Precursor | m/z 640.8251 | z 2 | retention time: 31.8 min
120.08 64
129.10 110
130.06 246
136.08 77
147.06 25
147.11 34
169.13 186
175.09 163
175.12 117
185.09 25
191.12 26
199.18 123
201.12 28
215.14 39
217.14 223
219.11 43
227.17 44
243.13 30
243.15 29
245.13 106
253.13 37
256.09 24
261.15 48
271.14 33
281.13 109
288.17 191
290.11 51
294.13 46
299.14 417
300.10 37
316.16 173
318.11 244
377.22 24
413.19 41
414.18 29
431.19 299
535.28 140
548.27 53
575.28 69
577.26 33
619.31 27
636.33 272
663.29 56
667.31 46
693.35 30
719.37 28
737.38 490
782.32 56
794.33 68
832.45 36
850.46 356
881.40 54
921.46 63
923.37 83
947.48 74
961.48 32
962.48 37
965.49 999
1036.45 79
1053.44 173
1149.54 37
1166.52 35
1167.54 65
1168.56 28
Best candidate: LW(ox)DLTTGTTTR (likely)
Identified fragments:
965.49: y9
737.38: y7
850.46: y8
431.19: b3
636.33: y6
318.11: int. W(ox)D
288.17: a2
316.16: b2
535.28: y5
175.12: y1
947.48: y9-H2O
575.28: y10-H2O++
290.11: int. W(ox)D-CO
215.14: int. LT
1149.54: y10-H2O
832.45: y8-H2O
719.37: y7-H2O
377.22: y3

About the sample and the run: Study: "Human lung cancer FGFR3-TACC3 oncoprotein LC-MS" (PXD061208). Species of origin: Homo sapiens. Sample conditions: strain: A549; material: cell lysate immunoprecipitate; genotype: FGFR3 overexpression; extract: anti-FLAG immunoprecipitation. The sample was digested using trypsin. Mass spectrometer Orbitrap Exploris 480, fragmentation HCD.